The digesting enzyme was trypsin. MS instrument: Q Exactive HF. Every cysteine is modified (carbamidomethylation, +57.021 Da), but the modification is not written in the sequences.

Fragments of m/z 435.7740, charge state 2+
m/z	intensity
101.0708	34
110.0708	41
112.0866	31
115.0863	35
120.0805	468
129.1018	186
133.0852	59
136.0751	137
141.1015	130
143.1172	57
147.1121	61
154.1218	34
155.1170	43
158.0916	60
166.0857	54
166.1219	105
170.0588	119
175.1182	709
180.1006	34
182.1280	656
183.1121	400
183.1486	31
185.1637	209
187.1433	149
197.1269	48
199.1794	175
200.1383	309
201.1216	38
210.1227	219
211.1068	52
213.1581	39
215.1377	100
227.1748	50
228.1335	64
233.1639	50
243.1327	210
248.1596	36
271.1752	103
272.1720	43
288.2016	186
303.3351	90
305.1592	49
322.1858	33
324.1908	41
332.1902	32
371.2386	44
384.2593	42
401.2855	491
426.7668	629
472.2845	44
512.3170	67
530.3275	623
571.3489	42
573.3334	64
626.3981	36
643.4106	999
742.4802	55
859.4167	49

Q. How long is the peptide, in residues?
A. It contains 7 residues.

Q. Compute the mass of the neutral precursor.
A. 869.533 Da, from (m/z − 1.00728) × 2.

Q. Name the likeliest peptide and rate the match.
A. QVLELLR (0.99)

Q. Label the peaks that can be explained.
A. 101.0708 (a1), 112.0866 (imm R-NH3), 158.0916 (y1-NH3), 175.1182 (y1), 185.1637 (int. VL-CO), 199.1794 (int. LL-CO), 200.1383 (a2), 210.1227 (b2-H2O), 211.1068 (b2-NH3), 213.1581 (int. VL), 215.1377 (int. LE-CO), 227.1748 (int. LL), 228.1335 (b2), 243.1327 (int. LE), 271.1752 (y2-NH3), 288.2016 (y2), 324.1908 (b3-NH3), 384.2593 (y3-NH3), 401.2855 (y3), 426.7668 (parent-H2O²⁺), 512.3170 (y4-H2O), 530.3275 (y4), 643.4106 (y5), 742.4802 (y6)

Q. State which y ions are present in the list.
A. y1, y2, y3, y4, y5 and y6.

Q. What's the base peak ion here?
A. At m/z 643.4106: y5, corresponding to the last 5 residues (LELLR), charge 1+.